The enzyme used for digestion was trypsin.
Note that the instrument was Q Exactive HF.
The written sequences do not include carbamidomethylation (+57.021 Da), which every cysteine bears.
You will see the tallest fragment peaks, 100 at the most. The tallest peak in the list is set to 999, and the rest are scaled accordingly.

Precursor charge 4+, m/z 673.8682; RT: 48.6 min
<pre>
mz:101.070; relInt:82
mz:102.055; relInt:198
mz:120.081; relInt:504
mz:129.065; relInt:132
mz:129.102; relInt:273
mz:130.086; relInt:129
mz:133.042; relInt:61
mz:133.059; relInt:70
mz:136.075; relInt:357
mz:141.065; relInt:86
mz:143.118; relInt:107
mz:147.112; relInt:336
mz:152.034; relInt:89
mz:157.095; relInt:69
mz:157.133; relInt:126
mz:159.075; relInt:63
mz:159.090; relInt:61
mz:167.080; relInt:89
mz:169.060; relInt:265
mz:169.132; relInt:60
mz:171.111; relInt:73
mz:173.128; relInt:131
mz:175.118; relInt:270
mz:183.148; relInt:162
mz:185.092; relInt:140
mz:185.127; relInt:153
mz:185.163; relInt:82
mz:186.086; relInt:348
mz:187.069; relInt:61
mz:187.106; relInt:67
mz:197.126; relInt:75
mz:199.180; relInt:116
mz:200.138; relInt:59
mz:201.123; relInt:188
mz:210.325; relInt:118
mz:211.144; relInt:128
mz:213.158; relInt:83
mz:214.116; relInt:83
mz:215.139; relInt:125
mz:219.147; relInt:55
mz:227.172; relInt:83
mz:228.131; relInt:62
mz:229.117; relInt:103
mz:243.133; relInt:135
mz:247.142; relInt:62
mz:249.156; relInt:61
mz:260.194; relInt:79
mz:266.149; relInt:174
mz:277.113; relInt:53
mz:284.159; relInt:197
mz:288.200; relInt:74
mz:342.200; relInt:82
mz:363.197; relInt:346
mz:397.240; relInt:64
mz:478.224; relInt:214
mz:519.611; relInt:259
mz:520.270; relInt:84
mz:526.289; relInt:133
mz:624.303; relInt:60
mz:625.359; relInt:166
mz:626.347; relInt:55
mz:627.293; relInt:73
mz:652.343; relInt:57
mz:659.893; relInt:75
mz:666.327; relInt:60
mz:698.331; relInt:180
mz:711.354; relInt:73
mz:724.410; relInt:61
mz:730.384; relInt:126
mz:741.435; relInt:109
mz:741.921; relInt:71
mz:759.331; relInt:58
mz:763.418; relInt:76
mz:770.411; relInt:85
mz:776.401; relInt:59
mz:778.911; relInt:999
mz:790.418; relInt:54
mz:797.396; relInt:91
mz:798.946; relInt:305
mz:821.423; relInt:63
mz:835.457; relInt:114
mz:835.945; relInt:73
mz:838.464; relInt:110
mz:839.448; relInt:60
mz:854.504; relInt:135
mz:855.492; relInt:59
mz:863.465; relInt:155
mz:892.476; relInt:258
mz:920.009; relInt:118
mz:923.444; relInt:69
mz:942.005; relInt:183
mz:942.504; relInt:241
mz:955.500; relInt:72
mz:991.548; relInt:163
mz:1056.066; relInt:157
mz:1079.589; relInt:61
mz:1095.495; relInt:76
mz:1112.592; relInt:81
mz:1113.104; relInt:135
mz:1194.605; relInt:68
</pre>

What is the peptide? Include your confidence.
GQPSVLQ[Deamidated]VVNLPIVERPVCKDSTR
Confidence: high

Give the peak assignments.
y(1) = 175.118 | y(3) = 363.197 | y(4) = 478.224 | y(10)^2 = 624.303 | y(12)^2 = 730.384 | y(13)^2 = 778.911 | y(13)^3 = 519.611 | y(14)^2 = 835.457 | y(15)^2 = 892.476 | y(16)^2 = 942.005 | y(17)^2 = 991.548 | y(18)^2 = 1056.066 | y(19)^2 = 1112.592 | b(2) = 186.086 | b(7) = 711.354 | b(2)-NH3 = 169.060 | internal PSV-H2O = 266.149 | internal PSV = 284.159 | internal VLQ[Deamidated] = 342.200 | internal PSVLQ[Deamidated] = 526.289 | immonium Q = 101.070 | immonium E = 102.055 | immonium C(cam) = 133.042 | y(16)^2 isotope = 942.504

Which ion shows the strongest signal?
Ion y(13)^2 is the peak at m/z 778.911: the last 13 residues (PIVERPVCKDSTR), charge 2+.

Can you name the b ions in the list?
b2 and b7.